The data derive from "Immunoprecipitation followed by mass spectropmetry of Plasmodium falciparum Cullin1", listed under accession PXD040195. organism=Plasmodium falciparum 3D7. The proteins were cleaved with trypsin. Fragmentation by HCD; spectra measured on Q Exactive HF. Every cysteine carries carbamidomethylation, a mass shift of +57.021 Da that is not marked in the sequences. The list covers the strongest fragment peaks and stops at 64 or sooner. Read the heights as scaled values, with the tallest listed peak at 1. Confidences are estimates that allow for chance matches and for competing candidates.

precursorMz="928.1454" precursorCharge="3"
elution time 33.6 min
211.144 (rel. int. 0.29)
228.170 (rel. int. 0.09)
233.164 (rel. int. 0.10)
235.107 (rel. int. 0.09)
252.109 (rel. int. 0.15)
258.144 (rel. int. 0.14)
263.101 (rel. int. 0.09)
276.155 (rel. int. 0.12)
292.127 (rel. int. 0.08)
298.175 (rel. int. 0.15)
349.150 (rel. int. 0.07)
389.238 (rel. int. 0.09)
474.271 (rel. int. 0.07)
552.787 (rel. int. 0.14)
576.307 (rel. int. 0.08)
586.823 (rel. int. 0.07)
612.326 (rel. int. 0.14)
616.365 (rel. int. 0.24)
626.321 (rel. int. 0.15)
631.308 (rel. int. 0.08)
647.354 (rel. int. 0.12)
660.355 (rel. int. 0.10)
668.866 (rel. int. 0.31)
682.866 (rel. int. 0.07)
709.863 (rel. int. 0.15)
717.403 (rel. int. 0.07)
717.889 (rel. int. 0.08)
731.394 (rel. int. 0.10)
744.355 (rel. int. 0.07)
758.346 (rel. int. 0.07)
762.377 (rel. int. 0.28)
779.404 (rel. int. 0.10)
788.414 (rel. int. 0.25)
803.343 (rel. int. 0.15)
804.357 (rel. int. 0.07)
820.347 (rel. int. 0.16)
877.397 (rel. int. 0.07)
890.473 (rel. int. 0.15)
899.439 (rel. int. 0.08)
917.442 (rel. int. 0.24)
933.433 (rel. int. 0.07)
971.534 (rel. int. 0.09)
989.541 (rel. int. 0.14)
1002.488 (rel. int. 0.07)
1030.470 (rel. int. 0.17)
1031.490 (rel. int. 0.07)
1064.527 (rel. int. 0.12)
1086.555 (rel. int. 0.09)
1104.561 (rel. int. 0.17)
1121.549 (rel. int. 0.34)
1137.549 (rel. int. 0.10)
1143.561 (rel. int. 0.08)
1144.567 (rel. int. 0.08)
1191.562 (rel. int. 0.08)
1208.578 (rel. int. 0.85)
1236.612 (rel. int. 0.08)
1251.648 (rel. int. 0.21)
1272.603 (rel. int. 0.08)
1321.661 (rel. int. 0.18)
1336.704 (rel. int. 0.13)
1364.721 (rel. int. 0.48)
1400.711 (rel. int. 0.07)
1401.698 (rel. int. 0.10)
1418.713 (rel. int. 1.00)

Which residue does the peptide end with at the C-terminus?
That is lysine (K).

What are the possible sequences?
KVGYQADKVDFIPISGFEGDNLIEK, near certain

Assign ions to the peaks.
y13+ 1418.713
y11+ 1208.578
b12+ 1364.721
y10+ 1121.549
b2-NH3+ 211.144
b7+ 762.377
y7+ 788.414
y5+ 616.365
b11+ 1251.648
y12+ 1321.661
b10+ 1104.561
y13++ 709.863
int(PIS) 298.175
b8+ 890.473
b11++ 626.321
b10++ 552.787
b9+ 989.541
y2-H2O+ 258.144
y2+ 276.155
y9+ 1064.527
b6+ 647.354
y6+ 731.394
y13-NH3+ 1401.698
y3+ 389.238
b10-H2O+ 1086.555
int(DF-CO) 235.107
b2+ 228.170
int(DF) 263.101
b9-H2O+ 971.534
y11-NH3+ 1191.562
int(PISGFE) 631.308
y8-H2O+ 899.439
int(YQ) 292.127
b5+ 576.307
b12++ 682.866
int(GYQ) 349.150
y13-H2O+ 1400.711